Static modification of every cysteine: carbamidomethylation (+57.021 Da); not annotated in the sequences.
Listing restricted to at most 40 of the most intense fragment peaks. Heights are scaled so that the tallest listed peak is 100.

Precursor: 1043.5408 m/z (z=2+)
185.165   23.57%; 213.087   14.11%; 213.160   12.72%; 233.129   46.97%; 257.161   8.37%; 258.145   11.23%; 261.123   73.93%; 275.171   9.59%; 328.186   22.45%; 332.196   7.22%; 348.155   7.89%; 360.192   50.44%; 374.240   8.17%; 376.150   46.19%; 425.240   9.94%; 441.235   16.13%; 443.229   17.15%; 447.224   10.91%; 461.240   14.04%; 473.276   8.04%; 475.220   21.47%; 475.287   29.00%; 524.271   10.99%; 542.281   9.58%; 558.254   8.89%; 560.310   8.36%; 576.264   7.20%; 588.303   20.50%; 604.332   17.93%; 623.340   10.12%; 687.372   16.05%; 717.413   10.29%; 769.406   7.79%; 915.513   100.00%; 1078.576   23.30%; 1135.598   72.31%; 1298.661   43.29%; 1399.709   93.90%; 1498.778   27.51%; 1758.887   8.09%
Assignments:
y2 +QK 275.171
y3 +V 374.240
y4 +T 475.287
y5 +E 604.332
y6 +L 717.413
y8 +PT 915.513
y9 +Y 1078.576
y10 +G 1135.598
y11 +Y 1298.661
y12 +T 1399.709
y13 +V 1498.778
y15 +PY 1758.887
b2 +LV 213.160
b3 +D 328.186
b4 +P 425.240
b5 +Y 588.303
b6 +V 687.372
y2-H2O 257.161
y2-NH3 258.145
a2 185.165
a5 560.310
DP internal 213.087
PY-CO internal 233.129
PY internal 261.123
PYV internal 360.192
DPY internal 376.150
PTLE internal 441.235
PYVT internal 461.240
VDPY internal 475.220
PTLET internal 542.281
Match: LVDPYVTYGYPTLETVQK (very strong, 99%)
Mods: none; Calculated mass: 2085.0670 Da; Mass error: +0.0 ppm; Matched intensity: 90%; Bond coverage: 14 of 17; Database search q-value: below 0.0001; Neutral mass: 2085.067 Da

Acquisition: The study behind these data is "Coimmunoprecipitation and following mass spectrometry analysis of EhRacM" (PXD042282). The biological source of the sample is Entamoeba histolytica HM-1:IMSS. The sample: strain: HM-1:IMSS; material: trophozoites; genotype: HA-EhRacM overexpression; treatment: DSP crosslinking; medium: BIS medium; extract: anti-HA co-immunoprecipitation eluate. Proteolysis: trypsin. Acquisition instrument: Orbitrap Fusion Lumos.